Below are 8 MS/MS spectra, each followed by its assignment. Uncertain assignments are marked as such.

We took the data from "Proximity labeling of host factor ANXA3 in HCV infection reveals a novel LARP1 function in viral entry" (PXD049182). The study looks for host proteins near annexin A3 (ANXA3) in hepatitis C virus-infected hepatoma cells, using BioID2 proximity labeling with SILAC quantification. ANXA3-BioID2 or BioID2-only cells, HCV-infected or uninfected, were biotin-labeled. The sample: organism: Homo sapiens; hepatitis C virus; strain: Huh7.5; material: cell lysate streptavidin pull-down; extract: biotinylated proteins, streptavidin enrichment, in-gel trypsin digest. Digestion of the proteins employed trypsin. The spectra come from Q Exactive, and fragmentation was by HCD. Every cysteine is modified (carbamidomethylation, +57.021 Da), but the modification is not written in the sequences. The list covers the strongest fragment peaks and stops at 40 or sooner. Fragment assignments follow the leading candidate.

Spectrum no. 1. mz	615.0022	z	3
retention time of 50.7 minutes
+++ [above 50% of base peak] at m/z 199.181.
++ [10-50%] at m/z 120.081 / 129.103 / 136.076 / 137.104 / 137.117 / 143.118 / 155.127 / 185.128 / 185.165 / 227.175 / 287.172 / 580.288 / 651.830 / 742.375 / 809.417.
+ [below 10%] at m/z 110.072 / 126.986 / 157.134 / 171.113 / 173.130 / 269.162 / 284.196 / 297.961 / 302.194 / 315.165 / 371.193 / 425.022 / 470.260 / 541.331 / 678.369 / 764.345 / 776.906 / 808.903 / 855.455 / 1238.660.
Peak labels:
155.127 → y1 +K[+8.0142]
302.194 → y2 +F
742.375 → y6
855.455 → y7 +L
651.830 → y12 2+
808.903 → y16 2+
227.175 → b2 +IL
284.196 → b3 +G
541.331 → b6 +SGI
1238.660 → b13
137.117 → y1-H2O
776.906 → y16-CH4SO 2+
199.181 → a2
143.118 → int(LG-CO)
171.113 → int(LG)
315.165 → int(LGSG)
110.072 → H immonium
120.081 → F immonium
Shortlist: {"ILGSGISSSSVLHGM[+15.9949]VFK[+8.0142]": 0.90}
Observed mass: 1841.985 Da
Residues whose order the peaks leave open: S4-I6, S7-V11, G14-V16

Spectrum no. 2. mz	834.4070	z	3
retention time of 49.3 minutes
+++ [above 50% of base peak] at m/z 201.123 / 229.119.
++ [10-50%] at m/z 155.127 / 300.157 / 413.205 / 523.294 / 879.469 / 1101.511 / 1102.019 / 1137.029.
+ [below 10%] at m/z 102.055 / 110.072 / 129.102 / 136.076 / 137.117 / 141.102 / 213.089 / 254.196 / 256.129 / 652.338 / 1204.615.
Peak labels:
155.127 → y1 +K[+8.0142]
254.196 → y2 +V
523.294 → y5 +GPD
652.338 → y6 +E
879.469 → y8 +NI
1204.615 → y11 +PDI
1101.511 → y20 2+
1137.029 → y21 2+ +A
229.119 → b2 +VE
300.157 → b3 +A
137.117 → y1-H2O
201.123 → a2
213.089 → int(PD)
256.129 → int(APS)
413.205 → int(PSLD)
102.055 → E immonium
110.072 → H immonium
1102.019 → y20 2+ iso1
Shortlist: {"VEAPSLDVHM[+15.9949]DSPDINIEGPDVK[+8.0142]": 0.90}
Observed mass: 2500.199 Da
Residues whose order the peaks leave open: V1-E2, P4-S12, P13-I15, N16-I17, G19-D21

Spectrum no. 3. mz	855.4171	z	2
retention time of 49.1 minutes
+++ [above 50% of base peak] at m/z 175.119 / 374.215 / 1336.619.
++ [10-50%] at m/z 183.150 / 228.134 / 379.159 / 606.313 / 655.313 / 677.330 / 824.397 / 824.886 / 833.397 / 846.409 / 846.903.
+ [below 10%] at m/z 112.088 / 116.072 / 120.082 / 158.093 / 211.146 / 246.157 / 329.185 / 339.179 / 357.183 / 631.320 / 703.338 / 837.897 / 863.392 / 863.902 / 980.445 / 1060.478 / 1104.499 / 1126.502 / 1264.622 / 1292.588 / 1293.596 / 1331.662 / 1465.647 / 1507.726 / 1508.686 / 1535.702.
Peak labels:
175.119 → y1 +R
246.157 → y2 +A
374.215 → y3 +Q
631.320 → y6 +AAD
1331.662 → y12
228.134 → b3 +GGL
379.159 → b4 +E[+21.9819]
703.338 → b7 +PIN
1336.619 → b13
1535.702 → b15 +QA
158.093 → y1-NH3
1104.499 → y10-NH3
1507.726 → a15
846.409 → parent-H2O 2+
846.903 → parent-NH3 2+
183.150 → int(PI-CO)
211.146 → int(PI)
112.088 → R-NH3 immonium
120.082 → F immonium
Shortlist: {"GGLEPINFQTAADQAR with a sodium ion in place of a proton (+21.982 Da); the site is not settled": 0.40}
Observed mass: 1708.820 Da

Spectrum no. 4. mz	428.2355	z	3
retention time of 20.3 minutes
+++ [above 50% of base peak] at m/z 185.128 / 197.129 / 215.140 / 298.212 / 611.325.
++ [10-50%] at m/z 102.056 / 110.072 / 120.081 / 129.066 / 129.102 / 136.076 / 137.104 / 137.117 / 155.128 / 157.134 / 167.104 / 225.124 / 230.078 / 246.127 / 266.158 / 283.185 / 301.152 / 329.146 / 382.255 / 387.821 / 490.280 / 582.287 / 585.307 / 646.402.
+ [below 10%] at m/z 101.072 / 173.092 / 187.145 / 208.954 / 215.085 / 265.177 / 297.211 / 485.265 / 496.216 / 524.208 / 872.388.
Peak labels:
298.212 → y2 +IR[+10.0083]
646.402 → y5 +PK[+8.0142]D
485.265 → y8 2+ +GEH
585.307 → y10 2+ +AE
185.128 → b2 +IA
157.134 → a2
102.056 → E immonium
110.072 → H immonium
Shortlist: {"IAEGEHPK[+8.0142]DIR[+10.0083]": 0.99}
Observed mass: 1281.685 Da
Residues whose order the peaks leave open: G4-H6, P7-D9, I10-R11

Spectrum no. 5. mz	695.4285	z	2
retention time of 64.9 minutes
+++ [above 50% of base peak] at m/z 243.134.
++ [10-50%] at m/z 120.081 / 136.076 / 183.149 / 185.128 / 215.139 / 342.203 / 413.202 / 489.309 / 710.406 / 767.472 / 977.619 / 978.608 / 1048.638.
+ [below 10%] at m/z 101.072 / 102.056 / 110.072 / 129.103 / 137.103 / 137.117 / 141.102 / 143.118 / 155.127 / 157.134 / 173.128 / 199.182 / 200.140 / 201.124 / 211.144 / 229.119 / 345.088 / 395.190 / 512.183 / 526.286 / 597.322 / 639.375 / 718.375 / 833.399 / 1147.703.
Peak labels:
155.127 → y1 +K[+8.0142]
767.472 → y7
977.619 → y9 +PI
489.309 → y9 2+
1048.638 → y10 +A
1147.703 → y11 +V
243.134 → b2 +LE
342.203 → b3 +V
710.406 → b7
137.117 → y1-H2O
215.139 → a2
157.134 → int(IA-CO)
173.128 → int(IS-CO)
183.149 → int(PI-CO)
185.128 → int(IA)
201.124 → int(IS)
211.144 → int(PI)
229.119 → int(EV)
413.202 → int(PISD)
526.286 → int(PISDI)
639.375 → int(PISDII)
102.056 → E immonium
Shortlist: {"LEVAPISDIIAIK[+8.0142]": 0.99}
Observed mass: 1388.842 Da
Residues whose order the peaks leave open: L1-E2, P5-I6, D8-I12

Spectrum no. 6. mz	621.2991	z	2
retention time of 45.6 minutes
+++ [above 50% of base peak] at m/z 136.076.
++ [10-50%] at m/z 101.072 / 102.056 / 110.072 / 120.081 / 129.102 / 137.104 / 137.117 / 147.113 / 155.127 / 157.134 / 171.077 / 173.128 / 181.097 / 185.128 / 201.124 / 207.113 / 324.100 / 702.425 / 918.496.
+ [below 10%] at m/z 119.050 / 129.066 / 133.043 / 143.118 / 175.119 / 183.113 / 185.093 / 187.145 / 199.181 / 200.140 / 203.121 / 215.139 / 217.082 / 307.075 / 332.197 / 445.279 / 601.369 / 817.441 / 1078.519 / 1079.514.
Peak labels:
185.128 → y1 +R[+10.0083]
332.197 → y2 +F
445.279 → y3 +L
601.369 → y5 +GV
702.425 → y6 +T
817.441 → y7 +D
918.496 → y8 +T
1078.519 → y9 +C
324.100 → b2 +YC
217.082 → int(TD)
120.081 → F immonium
133.043 → C(cam) immonium
136.076 → Y immonium
Shortlist: {"YCTDTGVLFR[+10.0083]": 0.99}
Observed mass: 1240.584 Da
Residues whose order the peaks leave open: G6-V7

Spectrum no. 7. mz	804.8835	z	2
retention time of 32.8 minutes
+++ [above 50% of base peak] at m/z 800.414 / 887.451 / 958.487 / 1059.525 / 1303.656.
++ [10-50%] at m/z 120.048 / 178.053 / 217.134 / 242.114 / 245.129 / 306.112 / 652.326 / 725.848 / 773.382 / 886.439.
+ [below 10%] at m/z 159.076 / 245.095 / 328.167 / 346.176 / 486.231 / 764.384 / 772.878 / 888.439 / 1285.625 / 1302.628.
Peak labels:
800.414 → y8
887.451 → y9 +S
958.487 → y10 +A
1059.525 → y11 +T
1303.656 → y13 +PF
652.326 → y13 2+
725.848 → y14 2+ +M[+15.9949]
159.076 → b2 +SA
306.112 → b3 +M[+15.9949]
1285.625 → y13-H2O
242.114 → b3-CH4SO
486.231 → b5-CH4SO
772.878 → parent-CH4SO 2+
217.134 → int(PF-CO)
245.095 → int(M[+15.9949]P)
245.129 → int(PF)
328.167 → int(PFT-H2O)
346.176 → int(PFT)
773.382 → parent-CH4SO 2+ iso1
Shortlist: {"SAM[+15.9949]PFTASPASSTTAR[+10.0083]": 0.90}
Observed mass: 1607.752 Da
Residues whose order the peaks leave open: S1-A2, P4-F5, P9-R16

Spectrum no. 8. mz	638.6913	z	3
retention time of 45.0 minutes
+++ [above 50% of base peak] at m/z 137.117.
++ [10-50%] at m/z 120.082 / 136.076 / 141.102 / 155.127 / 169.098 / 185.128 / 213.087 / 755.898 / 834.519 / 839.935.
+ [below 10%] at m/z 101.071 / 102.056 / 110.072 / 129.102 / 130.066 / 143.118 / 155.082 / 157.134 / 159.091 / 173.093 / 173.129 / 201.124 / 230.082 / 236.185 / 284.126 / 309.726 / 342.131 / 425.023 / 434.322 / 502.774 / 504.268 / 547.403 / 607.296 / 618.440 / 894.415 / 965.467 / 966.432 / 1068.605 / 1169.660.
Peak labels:
185.128 → y1 +R[+10.0083]
434.322 → y3 +LK[+8.0142]
547.403 → y4 +L
618.440 → y5 +A
309.726 → y5 2+
834.519 → y7 +SE
1068.605 → y9 +SF
1169.660 → y10 +T
755.898 → y13 2+ +PDE
839.935 → y15 2+ +PA
236.185 → b2 +VK[+8.0142]
284.126 → int(APD)
342.131 → int(PDE)
102.056 → E immonium
120.082 → F immonium
Shortlist: {"VK[+8.0142]PAPDETSFSEALLK[+8.0142]R[+10.0083]": 0.99}
Observed mass: 1913.052 Da
Residues whose order the peaks leave open: V1-K2, P3-A4, P5-E7, S9-F10, S11-E12, L15-K16